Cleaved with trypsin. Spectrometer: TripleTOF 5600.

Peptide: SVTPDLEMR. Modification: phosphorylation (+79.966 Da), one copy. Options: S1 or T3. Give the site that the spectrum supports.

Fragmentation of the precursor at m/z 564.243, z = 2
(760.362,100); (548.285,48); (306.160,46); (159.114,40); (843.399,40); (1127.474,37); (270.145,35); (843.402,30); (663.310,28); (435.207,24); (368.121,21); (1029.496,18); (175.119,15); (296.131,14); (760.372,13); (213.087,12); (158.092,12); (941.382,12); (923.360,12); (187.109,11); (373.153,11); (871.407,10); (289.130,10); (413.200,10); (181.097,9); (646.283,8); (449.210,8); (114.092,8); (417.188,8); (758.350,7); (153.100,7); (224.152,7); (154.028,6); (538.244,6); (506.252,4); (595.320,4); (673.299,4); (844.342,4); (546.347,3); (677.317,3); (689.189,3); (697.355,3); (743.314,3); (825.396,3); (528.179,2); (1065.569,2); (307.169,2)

The modification is located at T3, i.e. SVT(+79.97)PDLEMR. b2 at 187.109 and y7 at 941.382 can be explained by T3 but not by S1.

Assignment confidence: 99%
Peaks accounted for:
175.119: y1 +R
306.160: y2 +M
435.207: y3 +E
548.285: y4 +L
663.310: y5 +D
760.362: y6 +P
941.382: y7 +T(+79.97)
187.109: b2 +SV
368.121: b3 +T(+79.97)
158.092: y1-NH3
289.130: y2-NH3
417.188: y3-H2O
646.283: y5-NH3
843.402: y7-H3PO4
923.360: y7-H2O
270.145: b3-H3PO4
595.320: b6-H3PO4
159.114: a2
1127.474: prec
213.087: int(PD)